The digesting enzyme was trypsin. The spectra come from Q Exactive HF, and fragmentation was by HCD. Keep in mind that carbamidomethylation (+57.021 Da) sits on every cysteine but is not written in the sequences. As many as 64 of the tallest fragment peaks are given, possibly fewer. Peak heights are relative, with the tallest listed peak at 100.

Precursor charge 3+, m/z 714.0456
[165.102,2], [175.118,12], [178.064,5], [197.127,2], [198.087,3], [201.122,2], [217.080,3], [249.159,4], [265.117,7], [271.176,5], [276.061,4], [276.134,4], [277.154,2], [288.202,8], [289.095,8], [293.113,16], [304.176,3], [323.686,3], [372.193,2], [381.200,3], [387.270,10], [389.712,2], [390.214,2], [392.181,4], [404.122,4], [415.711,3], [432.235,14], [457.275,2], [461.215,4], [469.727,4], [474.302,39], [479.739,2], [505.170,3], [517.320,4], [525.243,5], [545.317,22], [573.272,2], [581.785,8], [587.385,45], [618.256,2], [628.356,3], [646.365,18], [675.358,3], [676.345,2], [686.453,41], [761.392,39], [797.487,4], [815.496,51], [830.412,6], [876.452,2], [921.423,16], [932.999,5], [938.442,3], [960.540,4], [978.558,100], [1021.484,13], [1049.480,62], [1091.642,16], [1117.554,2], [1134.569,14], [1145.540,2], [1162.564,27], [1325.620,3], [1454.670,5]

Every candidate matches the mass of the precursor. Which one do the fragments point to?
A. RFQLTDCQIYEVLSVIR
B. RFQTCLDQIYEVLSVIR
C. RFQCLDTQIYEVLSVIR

It is A, RFQLTDCQIYEVLSVIR.

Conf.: secure
Fragment annotation:
175.118	y1
201.122	internal LS
217.080	internal TD
249.159	internal IY-CO
265.117	internal YE-CO
271.176	y2-NH3
276.061	internal DC
276.134	internal FQ
277.154	internal IY
288.202	y2
289.095	internal CQ
293.113	internal YE
304.176	b2
323.686	b5++
372.193	b6-H2O++
381.200	b6++
387.270	y3
392.181	internal YEV
404.122	internal DCQ
432.235	b3
457.275	y4-NH3
461.215	b7++
474.302	y4
505.170	internal TDCQ
517.320	a4
525.243	b8++
545.317	b4
573.272	b9-NH3++
581.785	b9++
587.385	y5
628.356	b5-H2O
646.365	b5
686.453	y6
761.392	b6
797.487	y7-H2O
815.496	y7
921.423	b7
960.540	y8-H2O
978.558	y8
1021.484	a8
1049.480	b8
1091.642	y9
1134.569	a9
1145.540	b9-NH3
1162.564	b9
1325.620	b10
1454.670	b11